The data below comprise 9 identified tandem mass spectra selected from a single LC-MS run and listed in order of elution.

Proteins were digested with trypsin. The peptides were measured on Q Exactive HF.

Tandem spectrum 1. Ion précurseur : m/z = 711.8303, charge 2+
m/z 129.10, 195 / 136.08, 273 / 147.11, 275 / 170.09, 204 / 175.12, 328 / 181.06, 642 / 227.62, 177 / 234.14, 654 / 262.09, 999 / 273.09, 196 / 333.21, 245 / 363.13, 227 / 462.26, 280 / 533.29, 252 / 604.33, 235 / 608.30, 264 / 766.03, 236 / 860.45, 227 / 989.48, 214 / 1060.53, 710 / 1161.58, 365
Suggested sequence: NM[+15.9949]TAEQQAAEVSK
ID confidence: very high, 99%
Lower-ranked matches: -
Fragment annotation:
m/z 129.10, 195 (y1-H2O) / 136.08, 273 (none) / 147.11, 275 (y1) / 170.09, 204 (none) / 175.12, 328 (none) / 181.06, 642 (none) / 227.62, 177 (none) / 234.14, 654 (y2) / 262.09, 999 (b2) / 273.09, 196 (none) / 333.21, 245 (y3) / 363.13, 227 (b3) / 462.26, 280 (y4) / 533.29, 252 (y5) / 604.33, 235 (y6) / 608.30, 264 (none) / 766.03, 236 (none) / 860.45, 227 (y8) / 989.48, 214 (none) / 1060.53, 710 (y10) / 1161.58, 365 (y11)

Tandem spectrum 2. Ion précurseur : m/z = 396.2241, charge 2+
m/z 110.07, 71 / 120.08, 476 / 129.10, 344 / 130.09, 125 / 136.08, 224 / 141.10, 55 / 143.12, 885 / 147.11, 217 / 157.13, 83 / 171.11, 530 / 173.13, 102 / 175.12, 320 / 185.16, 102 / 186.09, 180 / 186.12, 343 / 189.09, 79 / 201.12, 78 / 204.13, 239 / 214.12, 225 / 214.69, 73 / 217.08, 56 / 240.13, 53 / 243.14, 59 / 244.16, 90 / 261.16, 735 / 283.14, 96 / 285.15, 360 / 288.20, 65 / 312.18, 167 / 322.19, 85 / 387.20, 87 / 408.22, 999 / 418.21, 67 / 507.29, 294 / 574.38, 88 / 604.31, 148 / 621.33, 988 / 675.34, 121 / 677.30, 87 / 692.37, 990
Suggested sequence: VANVFGGK
ID confidence: very high, 99%
Lower-ranked matches: -
Fragment annotation:
m/z 110.07, 71 (none) / 120.08, 476 (immonium F) / 129.10, 344 (y1-H2O) / 130.09, 125 (y1-NH3) / 136.08, 224 (none) / 141.10, 55 (none) / 143.12, 885 (a2) / 147.11, 217 (y1) / 157.13, 83 (none) / 171.11, 530 (b2) / 173.13, 102 (none) / 175.12, 320 (none) / 185.16, 102 (none) / 186.09, 180 (internal AN) / 186.12, 343 (y2-H2O) / 189.09, 79 (none) / 201.12, 78 (none) / 204.13, 239 (y2) / 214.12, 225 (internal NV) / 214.69, 73 (none) / 217.08, 56 (none) / 240.13, 53 (none) / 243.14, 59 (y3-H2O) / 244.16, 90 (none) / 261.16, 735 (y3) / 283.14, 96 (none) / 285.15, 360 (b3) / 288.20, 65 (none) / 312.18, 167 (none) / 322.19, 85 (none) / 387.20, 87 (none) / 408.22, 999 (y4) / 418.21, 67 (internal NVFG) / 507.29, 294 (y5) / 574.38, 88 (none) / 604.31, 148 (y6-NH3) / 621.33, 988 (y6) / 675.34, 121 (y7-NH3) / 677.30, 87 (none) / 692.37, 990 (y7)

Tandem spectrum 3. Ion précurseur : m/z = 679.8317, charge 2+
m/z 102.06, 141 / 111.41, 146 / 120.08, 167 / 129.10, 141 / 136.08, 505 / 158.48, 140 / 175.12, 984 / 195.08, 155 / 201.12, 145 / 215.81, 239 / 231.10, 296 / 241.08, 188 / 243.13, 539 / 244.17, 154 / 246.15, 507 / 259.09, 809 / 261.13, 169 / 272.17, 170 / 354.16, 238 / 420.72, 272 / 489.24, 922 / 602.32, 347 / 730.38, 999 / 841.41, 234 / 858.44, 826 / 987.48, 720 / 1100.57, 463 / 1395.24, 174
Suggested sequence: EELEQQINEAR
ID confidence: very high, 99%
Lower-ranked matches: -
Fragment annotation:
m/z 102.06, 141 (a1) / 111.41, 146 (none) / 120.08, 167 (none) / 129.10, 141 (none) / 136.08, 505 (none) / 158.48, 140 (none) / 175.12, 984 (y1) / 195.08, 155 (none) / 201.12, 145 (none) / 215.81, 239 (none) / 231.10, 296 (a2) / 241.08, 188 (b2-H2O) / 243.13, 539 (internal EL) / 244.17, 154 (none) / 246.15, 507 (y2) / 259.09, 809 (b2) / 261.13, 169 (none) / 272.17, 170 (none) / 354.16, 238 (b3-H2O) / 420.72, 272 (y7-H2O^2) / 489.24, 922 (y4) / 602.32, 347 (y5) / 730.38, 999 (y6) / 841.41, 234 (y7-NH3) / 858.44, 826 (y7) / 987.48, 720 (y8) / 1100.57, 463 (y9) / 1395.24, 174 (none)

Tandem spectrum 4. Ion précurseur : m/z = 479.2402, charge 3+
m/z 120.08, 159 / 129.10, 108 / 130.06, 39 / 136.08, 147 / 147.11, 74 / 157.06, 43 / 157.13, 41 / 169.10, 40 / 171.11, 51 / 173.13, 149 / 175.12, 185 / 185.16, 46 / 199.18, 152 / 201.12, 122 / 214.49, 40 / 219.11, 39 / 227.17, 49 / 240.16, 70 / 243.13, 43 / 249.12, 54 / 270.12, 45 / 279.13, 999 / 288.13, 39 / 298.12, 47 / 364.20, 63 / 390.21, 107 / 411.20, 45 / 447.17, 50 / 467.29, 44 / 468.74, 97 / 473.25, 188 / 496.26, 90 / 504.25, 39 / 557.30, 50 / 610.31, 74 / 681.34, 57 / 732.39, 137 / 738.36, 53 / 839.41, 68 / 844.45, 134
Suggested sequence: EWLAPTQNPHSR
ID confidence: very high, 99%
Lower-ranked matches: -
Fragment annotation:
m/z 120.08, 159 (none) / 129.10, 108 (none) / 130.06, 39 (none) / 136.08, 147 (none) / 147.11, 74 (none) / 157.06, 43 (none) / 157.13, 41 (none) / 169.10, 40 (none) / 171.11, 51 (none) / 173.13, 149 (none) / 175.12, 185 (y1) / 185.16, 46 (none) / 199.18, 152 (none) / 201.12, 122 (none) / 214.49, 40 (none) / 219.11, 39 (none) / 227.17, 49 (none) / 240.16, 70 (none) / 243.13, 43 (none) / 249.12, 54 (none) / 270.12, 45 (none) / 279.13, 999 (none) / 288.13, 39 (a2) / 298.12, 47 (b2-H2O) / 364.20, 63 (none) / 390.21, 107 (none) / 411.20, 45 (b3-H2O) / 447.17, 50 (none) / 467.29, 44 (none) / 468.74, 97 (y8^2) / 473.25, 188 (none) / 496.26, 90 (y4) / 504.25, 39 (y9^2) / 557.30, 50 (none) / 610.31, 74 (y5) / 681.34, 57 (none) / 732.39, 137 (none) / 738.36, 53 (y6) / 839.41, 68 (y7) / 844.45, 134 (none)

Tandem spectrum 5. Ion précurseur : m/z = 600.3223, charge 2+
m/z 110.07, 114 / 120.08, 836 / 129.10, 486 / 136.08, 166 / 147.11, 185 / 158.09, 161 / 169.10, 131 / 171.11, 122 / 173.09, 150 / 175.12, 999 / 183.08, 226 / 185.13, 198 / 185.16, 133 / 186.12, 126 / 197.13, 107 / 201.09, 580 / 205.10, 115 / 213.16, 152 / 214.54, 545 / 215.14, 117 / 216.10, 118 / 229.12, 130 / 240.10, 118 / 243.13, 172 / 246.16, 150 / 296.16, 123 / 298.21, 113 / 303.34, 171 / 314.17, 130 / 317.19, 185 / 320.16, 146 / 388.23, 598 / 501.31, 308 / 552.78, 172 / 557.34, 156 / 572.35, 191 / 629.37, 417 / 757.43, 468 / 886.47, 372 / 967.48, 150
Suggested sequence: EALEQQIAAAR
ID confidence: very high, 99%
Lower-ranked matches: -
Fragment annotation:
m/z 110.07, 114 (none) / 120.08, 836 (none) / 129.10, 486 (none) / 136.08, 166 (none) / 147.11, 185 (none) / 158.09, 161 (y1-NH3) / 169.10, 131 (none) / 171.11, 122 (none) / 173.09, 150 (a2) / 175.12, 999 (y1) / 183.08, 226 (b2-H2O) / 185.13, 198 (internal AL) / 185.16, 133 (none) / 186.12, 126 (none) / 197.13, 107 (none) / 201.09, 580 (b2) / 205.10, 115 (none) / 213.16, 152 (none) / 214.54, 545 (none) / 215.14, 117 (internal LE-CO) / 216.10, 118 (none) / 229.12, 130 (none) / 240.10, 118 (none) / 243.13, 172 (internal LE) / 246.16, 150 (y2) / 296.16, 123 (b3-H2O) / 298.21, 113 (none) / 303.34, 171 (none) / 314.17, 130 (b3) / 317.19, 185 (y3) / 320.16, 146 (none) / 388.23, 598 (y4) / 501.31, 308 (y5) / 552.78, 172 (none) / 557.34, 156 (none) / 572.35, 191 (none) / 629.37, 417 (y6) / 757.43, 468 (y7) / 886.47, 372 (y8) / 967.48, 150 (none)

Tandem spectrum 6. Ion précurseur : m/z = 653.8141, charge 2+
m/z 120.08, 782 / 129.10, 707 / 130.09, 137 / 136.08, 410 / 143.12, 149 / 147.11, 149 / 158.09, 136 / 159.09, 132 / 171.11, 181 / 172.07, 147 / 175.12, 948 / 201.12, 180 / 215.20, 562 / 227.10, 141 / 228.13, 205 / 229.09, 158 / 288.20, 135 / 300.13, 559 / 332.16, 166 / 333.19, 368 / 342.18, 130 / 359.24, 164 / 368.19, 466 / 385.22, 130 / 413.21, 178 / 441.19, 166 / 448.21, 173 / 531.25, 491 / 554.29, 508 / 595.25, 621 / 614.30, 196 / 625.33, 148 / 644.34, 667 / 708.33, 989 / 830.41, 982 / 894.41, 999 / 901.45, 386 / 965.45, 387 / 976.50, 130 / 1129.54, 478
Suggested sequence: IGGNAWLM[+15.9949]DSAR
ID confidence: very high, 99%
Lower-ranked matches: -
Fragment annotation:
m/z 120.08, 782 (none) / 129.10, 707 (none) / 130.09, 137 (none) / 136.08, 410 (none) / 143.12, 149 (a2) / 147.11, 149 (none) / 158.09, 136 (y1-NH3) / 159.09, 132 (immonium W) / 171.11, 181 (b2) / 172.07, 147 (internal GN) / 175.12, 948 (y1) / 201.12, 180 (none) / 215.20, 562 (none) / 227.10, 141 (none) / 228.13, 205 (b3) / 229.09, 158 (internal GGN) / 288.20, 135 (none) / 300.13, 559 (internal GGNA) / 332.16, 166 (none) / 333.19, 368 (y3) / 342.18, 130 (b4) / 359.24, 164 (none) / 368.19, 466 (none) / 385.22, 130 (a5) / 413.21, 178 (b5) / 441.19, 166 (none) / 448.21, 173 (y4) / 531.25, 491 (y5-CH4SO) / 554.29, 508 (none) / 595.25, 621 (y5) / 614.30, 196 (none) / 625.33, 148 (none) / 644.34, 667 (y6-CH4SO) / 708.33, 989 (y6) / 830.41, 982 (y7-CH4SO) / 894.41, 999 (y7) / 901.45, 386 (y8-CH4SO) / 965.45, 387 (y8) / 976.50, 130 (none) / 1129.54, 478 (y11-CH4SO)

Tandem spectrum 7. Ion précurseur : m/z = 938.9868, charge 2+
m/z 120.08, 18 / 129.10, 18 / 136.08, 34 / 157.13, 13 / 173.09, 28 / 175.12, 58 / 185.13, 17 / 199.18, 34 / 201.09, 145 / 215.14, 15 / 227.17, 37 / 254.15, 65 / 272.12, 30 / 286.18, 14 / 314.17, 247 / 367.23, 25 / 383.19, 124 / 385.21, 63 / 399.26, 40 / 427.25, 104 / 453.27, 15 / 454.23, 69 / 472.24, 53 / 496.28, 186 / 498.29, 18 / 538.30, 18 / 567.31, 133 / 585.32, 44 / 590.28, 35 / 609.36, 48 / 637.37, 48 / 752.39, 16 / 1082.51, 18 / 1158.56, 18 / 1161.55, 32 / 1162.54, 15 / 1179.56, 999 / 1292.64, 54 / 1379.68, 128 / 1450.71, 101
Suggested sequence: AEIIASIPSNEDVSLYR
ID confidence: very high, 99%
Lower-ranked matches: -
Fragment annotation:
m/z 120.08, 18 (none) / 129.10, 18 (none) / 136.08, 34 (immonium Y) / 157.13, 13 (internal IA-CO) / 173.09, 28 (a2) / 175.12, 58 (y1) / 185.13, 17 (internal IA) / 199.18, 34 (internal II-CO) / 201.09, 145 (b2) / 215.14, 15 (none) / 227.17, 37 (internal II) / 254.15, 65 (none) / 272.12, 30 (none) / 286.18, 14 (a3) / 314.17, 247 (b3) / 367.23, 25 (none) / 383.19, 124 (none) / 385.21, 63 (internal SIPS) / 399.26, 40 (a4) / 427.25, 104 (b4) / 453.27, 15 (none) / 454.23, 69 (none) / 472.24, 53 (none) / 496.28, 186 (none) / 498.29, 18 (b5) / 538.30, 18 (y4) / 567.31, 133 (b6-H2O) / 585.32, 44 (b6) / 590.28, 35 (y10^2) / 609.36, 48 (none) / 637.37, 48 (y5) / 752.39, 16 (y6) / 1082.51, 18 (y9) / 1158.56, 18 (none) / 1161.55, 32 (y10-H2O) / 1162.54, 15 (y10-NH3) / 1179.56, 999 (y10) / 1292.64, 54 (y11) / 1379.68, 128 (y12) / 1450.71, 101 (y13)

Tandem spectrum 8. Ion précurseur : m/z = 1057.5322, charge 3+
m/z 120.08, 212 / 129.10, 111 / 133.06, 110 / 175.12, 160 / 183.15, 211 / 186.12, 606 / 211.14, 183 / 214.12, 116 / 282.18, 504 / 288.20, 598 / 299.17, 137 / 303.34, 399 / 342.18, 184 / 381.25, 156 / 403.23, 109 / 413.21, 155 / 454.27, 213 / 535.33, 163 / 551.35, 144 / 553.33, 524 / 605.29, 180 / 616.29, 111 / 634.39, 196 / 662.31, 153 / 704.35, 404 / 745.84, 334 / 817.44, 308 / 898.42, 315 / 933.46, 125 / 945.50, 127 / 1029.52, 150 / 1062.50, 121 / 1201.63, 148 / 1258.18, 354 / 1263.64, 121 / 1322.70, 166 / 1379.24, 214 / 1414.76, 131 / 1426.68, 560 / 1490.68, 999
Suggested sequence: ATPIAVVPFGWQGGSVLPDDM[+15.9949]AQIVSDDLR
ID confidence: high, 90%
Lower-ranked matches: -
Fragment annotation:
m/z 120.08, 212 (immonium F) / 129.10, 111 (none) / 133.06, 110 (none) / 175.12, 160 (y1) / 183.15, 211 (internal PI-CO) / 186.12, 606 (none) / 211.14, 183 (internal PI) / 214.12, 116 (none) / 282.18, 504 (internal PIA) / 288.20, 598 (y2) / 299.17, 137 (none) / 303.34, 399 (none) / 342.18, 184 (none) / 381.25, 156 (internal PIAV) / 403.23, 109 (y3) / 413.21, 155 (none) / 454.27, 213 (b5) / 535.33, 163 (b6-H2O) / 551.35, 144 (none) / 553.33, 524 (b6) / 605.29, 180 (y5) / 616.29, 111 (internal PFGWQ) / 634.39, 196 (b7-H2O) / 662.31, 153 (none) / 704.35, 404 (y6) / 745.84, 334 (y13^2) / 817.44, 308 (y7) / 898.42, 315 (none) / 933.46, 125 (none) / 945.50, 127 (y8) / 1029.52, 150 (none) / 1062.50, 121 (none) / 1201.63, 148 (none) / 1258.18, 354 (none) / 1263.64, 121 (none) / 1322.70, 166 (none) / 1379.24, 214 (none) / 1414.76, 131 (none) / 1426.68, 560 (y13-CH4SO) / 1490.68, 999 (y13)

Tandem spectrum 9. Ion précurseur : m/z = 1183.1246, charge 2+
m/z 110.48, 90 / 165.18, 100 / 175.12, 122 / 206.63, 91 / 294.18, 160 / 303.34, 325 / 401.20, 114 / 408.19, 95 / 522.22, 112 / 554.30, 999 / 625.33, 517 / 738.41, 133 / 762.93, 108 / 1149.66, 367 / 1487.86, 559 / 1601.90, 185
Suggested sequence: ITDAYAENPQIANLLLAPYFK
ID confidence: high, 90%
Lower-ranked matches: -
Fragment annotation:
m/z 110.48, 90 (none) / 165.18, 100 (none) / 175.12, 122 (none) / 206.63, 91 (none) / 294.18, 160 (y2) / 303.34, 325 (none) / 401.20, 114 (b4) / 408.19, 95 (internal PYF) / 522.22, 112 (none) / 554.30, 999 (y4) / 625.33, 517 (y5) / 738.41, 133 (y6) / 762.93, 108 (none) / 1149.66, 367 (y10) / 1487.86, 559 (y13) / 1601.90, 185 (y14)